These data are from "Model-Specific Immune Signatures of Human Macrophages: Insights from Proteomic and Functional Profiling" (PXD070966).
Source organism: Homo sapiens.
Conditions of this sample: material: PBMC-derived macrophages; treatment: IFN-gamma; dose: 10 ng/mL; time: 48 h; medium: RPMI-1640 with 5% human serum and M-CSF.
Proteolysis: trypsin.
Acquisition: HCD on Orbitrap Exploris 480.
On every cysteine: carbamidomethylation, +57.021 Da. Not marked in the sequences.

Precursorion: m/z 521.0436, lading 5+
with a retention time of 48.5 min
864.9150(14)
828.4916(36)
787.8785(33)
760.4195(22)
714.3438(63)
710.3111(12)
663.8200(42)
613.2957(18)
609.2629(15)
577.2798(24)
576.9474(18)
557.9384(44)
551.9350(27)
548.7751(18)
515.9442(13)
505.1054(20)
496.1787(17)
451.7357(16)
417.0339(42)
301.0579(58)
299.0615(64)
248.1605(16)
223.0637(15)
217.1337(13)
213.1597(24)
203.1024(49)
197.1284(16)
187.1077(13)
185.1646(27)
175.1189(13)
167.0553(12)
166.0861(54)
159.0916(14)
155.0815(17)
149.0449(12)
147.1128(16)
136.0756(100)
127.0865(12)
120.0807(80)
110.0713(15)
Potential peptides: {"DQHDLTYGPFTTEGHHWYQLR": "99%"}
PTMs: none; Molecular formula: C118H161N33O35; Calculated mass: 2600.1833 Da; Matched intensity: 56%; Backbone bonds with an ion: 12 of 20; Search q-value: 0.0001; Species: Homo sapiens; Measured neutral mass: 2600.182 Da
Assigned peaks: 110.07 [Imm-H]; 120.08 [Imm-F]; 127.09 [internal GP-CO]; 136.08 [Imm-Y]; 155.08 [internal GP]; 159.09 [Imm-W]; 175.12 [y1]; 203.10 [internal TT]; 451.74 [y6++]; 496.18 [b4]; 548.78 [y8++]; 557.94 [y13+++]; 576.95 [y14+++]; 577.28 [y14+++ iso1]; 609.26 [b5]; 613.30 [y9++]; 663.82 [y10++]; 710.31 [b6]; 714.34 [y11++]; 787.88 [y12++]; 864.92 [y14++]